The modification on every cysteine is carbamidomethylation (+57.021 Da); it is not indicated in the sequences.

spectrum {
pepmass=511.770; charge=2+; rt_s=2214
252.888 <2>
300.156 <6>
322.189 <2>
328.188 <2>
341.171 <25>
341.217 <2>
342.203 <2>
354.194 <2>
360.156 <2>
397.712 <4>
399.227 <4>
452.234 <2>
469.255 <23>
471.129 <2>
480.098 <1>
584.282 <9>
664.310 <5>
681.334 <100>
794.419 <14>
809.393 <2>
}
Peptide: DLLPDFFR
Match probability: 99%
Could also be: none in contention
Mods: none; Elemental formula: C49H71N11O13; Calculated monoisotopic mass: 1021.5233 Da; Bonds covered: 5 of 7; Protein: Uncharacterized protein (MXAN_2344, Q1D9V9); Taxon: Myxococcus xanthus
Identified fragments: {"y2": 322.19, "y5(2+)": 341.17, "b3": 342.20, "int PDF": 360.16, "y6(2+)": 397.71, "y3-NH3": 452.23, "y3": 469.26, "y4": 584.28, "y5-NH3": 664.31, "y5": 681.33, "y6": 794.42}

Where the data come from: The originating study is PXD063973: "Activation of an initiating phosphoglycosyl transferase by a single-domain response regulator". Organism of origin: Myxococcus xanthus DK 1622. Experimental condition: strain: DK1622 background; material: cells. Enzymatic digestion was performed using trypsin. Run on Orbitrap Exploris 480, fragmented with HCD.